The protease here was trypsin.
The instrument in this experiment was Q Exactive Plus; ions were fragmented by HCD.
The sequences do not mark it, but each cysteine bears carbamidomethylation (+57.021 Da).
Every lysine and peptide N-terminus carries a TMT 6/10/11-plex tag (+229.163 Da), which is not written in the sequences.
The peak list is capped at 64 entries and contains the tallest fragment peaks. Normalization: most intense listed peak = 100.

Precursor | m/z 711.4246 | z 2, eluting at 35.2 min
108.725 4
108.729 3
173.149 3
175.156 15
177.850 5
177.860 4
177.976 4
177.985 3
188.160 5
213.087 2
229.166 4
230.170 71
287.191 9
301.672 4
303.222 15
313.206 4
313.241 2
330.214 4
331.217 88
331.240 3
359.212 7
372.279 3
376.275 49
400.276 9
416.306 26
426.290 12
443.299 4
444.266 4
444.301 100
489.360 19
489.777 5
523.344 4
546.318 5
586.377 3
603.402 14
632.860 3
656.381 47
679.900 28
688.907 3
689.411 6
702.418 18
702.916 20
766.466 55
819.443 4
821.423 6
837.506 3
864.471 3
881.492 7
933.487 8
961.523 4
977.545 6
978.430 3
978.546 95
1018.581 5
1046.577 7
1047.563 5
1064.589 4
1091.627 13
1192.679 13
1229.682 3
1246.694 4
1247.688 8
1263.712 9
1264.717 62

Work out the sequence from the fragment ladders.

The precursor m/z of 711.4246 at charge 2+ translates to a neutral mass of 1420.835 Da.

y ladder, read from the C-terminal end, beginning with water plus a proton (19.018):
y1 376.275: +357.257 = K(+229.16)
y2 489.360: +113.085 = L/I
y3 603.402: +114.042 = N
y4 766.466: +163.064 = Y
y5 881.492: +115.026 = D
y6 978.546: +97.054 = P
y7 1091.627: +113.081 = L/I
From the final y ion to the full peptide (MH+): 330.21 = T with the terminal +229.16

b series, reading in from the N-terminus, initial value a proton (1.007):
b1 331.217: +330.210 = T with the terminal +229.16
b2 444.301: +113.084 = L/I
b4 656.381: +212.080 = a gap that could be D + P
b5 819.443: +163.062 = Y
b6 933.487: +114.044 = N
b7 1046.577: +113.090 = L/I
Remainder from the last b ion to MH+ minus water: 357.25 = K(+229.16)

The peptide in the match is TLPDYNLK, at 1420.833 Da by calculation. Caveat: nothing in these steps tells L from I.

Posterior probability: 0.99
Ions assigned: 444.301 [b2], 978.546 [y6], 331.217 [b1], 230.170 [cleaved tag], 766.466 [y4], 376.275 [y1], 656.381 [b4], 416.306 [a2], 702.916 [precursor-NH3^2], 489.360 [y2], 702.418 [precursor-H2O^2], 303.222 [a1], 603.402 [y3], 1091.627 [y7], 426.290 [b2-H2O], 933.487 [b6], 881.492 [y5], 1046.577 [b7], 489.777 [y6^2], 546.318 [y7^2], 1018.581 [a7], 819.443 [b5], 523.344 [b3-H2O], 961.523 [y6-NH3], 864.471 [y5-NH3], 586.377 [y3-NH3], 213.087 [PD internal]